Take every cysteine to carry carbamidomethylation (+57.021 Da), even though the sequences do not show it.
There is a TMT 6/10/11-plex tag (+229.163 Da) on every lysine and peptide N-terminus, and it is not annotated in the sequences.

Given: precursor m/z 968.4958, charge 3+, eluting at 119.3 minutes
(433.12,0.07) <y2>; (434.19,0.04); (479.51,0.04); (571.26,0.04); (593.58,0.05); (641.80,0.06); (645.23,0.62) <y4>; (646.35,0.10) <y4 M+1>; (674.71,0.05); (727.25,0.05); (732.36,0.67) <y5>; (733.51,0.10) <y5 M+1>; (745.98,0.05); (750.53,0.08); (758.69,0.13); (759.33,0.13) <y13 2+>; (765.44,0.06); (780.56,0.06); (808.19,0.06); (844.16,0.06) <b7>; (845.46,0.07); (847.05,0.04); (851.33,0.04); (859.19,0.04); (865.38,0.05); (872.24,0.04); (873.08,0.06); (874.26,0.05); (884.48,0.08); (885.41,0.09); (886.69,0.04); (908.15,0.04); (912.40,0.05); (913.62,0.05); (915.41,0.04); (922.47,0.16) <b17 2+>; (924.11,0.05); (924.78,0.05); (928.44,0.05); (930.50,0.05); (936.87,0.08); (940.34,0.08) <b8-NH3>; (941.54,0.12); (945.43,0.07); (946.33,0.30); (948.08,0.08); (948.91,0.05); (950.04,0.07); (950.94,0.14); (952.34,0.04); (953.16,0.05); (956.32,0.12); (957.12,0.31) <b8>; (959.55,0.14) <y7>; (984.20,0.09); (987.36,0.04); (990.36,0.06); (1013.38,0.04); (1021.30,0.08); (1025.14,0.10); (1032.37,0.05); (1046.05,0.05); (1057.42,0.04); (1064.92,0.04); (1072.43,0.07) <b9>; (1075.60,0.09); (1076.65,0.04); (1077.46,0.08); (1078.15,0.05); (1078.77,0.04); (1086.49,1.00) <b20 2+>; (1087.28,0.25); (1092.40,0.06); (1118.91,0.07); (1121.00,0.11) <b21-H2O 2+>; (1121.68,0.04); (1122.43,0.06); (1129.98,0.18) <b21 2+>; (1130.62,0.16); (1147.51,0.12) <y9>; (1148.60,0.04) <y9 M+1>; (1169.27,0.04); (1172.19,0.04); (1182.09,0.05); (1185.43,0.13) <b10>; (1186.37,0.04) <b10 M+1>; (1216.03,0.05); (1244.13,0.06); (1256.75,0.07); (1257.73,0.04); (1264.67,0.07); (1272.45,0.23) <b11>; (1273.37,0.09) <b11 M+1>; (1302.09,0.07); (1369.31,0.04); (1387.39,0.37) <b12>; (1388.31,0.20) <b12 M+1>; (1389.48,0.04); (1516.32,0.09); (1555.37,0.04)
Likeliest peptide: GSAGNEVIDLSDPASNSTNLSPDGK
Certainty: 99%
Mass error: +3.2 ppm | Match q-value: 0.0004 | Source protein: NEDD4-binding protein 1 (N4bp1, Q6A037) | Taxon: Mus musculus | Precursor neutral mass: 2902.466 Da | Residues the ladder does not order: G1-V7, P13-N16, N19-L20, P22-D23, G24-K25

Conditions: Species listed for the study: Homo sapiens and Mus musculus. The study asks how loss or mutation of the proteasome shuttle UBQLN2, linked to familial ALS/FTD, changes the proteome of mouse neural tissue. This dataset is one TMT10-plex of hippocampus from Ubqln2 knockout and wild-type littermate male mice. It was split into 12 high-pH reversed-phase fractions, each analysed by SPS-MS3. Sample conditions: material: hippocampus; tmt channels: Ubqln2 knockout and wild type littermates mixed; method: TMT10-plex SPS-MS3, Orbitrap Fusion; fraction: 9. The protein sample was treated with trypsin for digestion. Peptide fragmentation: CID. Expect fragment mass errors of up to 0.5 m/z.